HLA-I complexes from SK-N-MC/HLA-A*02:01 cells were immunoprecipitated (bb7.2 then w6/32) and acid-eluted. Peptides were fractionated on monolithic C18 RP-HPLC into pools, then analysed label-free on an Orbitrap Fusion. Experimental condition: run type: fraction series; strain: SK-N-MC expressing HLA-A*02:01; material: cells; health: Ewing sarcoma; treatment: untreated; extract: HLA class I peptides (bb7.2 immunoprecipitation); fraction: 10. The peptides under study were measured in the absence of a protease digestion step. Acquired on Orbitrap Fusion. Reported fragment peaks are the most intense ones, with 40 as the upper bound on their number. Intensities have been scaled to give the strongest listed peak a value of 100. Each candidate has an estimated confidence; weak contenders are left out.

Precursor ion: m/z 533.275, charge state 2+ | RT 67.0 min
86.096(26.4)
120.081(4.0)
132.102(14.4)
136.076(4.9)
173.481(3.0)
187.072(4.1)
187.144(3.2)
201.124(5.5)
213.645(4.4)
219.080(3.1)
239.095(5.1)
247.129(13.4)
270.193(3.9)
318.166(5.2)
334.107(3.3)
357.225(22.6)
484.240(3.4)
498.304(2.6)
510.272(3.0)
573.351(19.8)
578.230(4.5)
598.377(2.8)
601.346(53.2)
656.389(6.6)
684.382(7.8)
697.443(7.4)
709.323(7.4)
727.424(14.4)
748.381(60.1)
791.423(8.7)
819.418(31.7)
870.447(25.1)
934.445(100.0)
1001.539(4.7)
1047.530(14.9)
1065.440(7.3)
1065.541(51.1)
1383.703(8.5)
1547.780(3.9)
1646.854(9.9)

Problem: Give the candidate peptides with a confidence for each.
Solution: RLSPFM[Oxidation]ADI
ID confidence: 99%
Could also be: none

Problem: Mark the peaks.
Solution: immonium L/I at 86.096, immonium F at 120.081, y1 at 132.102, int(AD) at 187.072, int(LS) at 201.124, int(M[Oxidation]A) at 219.080, y2 at 247.129, b2 at 270.193, y3 at 318.166, int(M[Oxidation]AD) at 334.107, b3 at 357.225, a5 at 573.351, int(PFM[Oxidation]AD) at 578.230, b5 at 601.346, b6-CH4SO at 684.382, y6 at 709.323, b6 at 748.381, a7 at 791.423, b7 at 819.418, b8-CH4SO at 870.447, b8 at 934.445, parent at 1065.541

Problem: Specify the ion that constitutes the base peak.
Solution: At m/z 934.445 the ion is b8, which denotes the first 8 residues (RLSPFMAD), charge 1+.

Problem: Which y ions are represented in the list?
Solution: y1, y2, y3 and y6.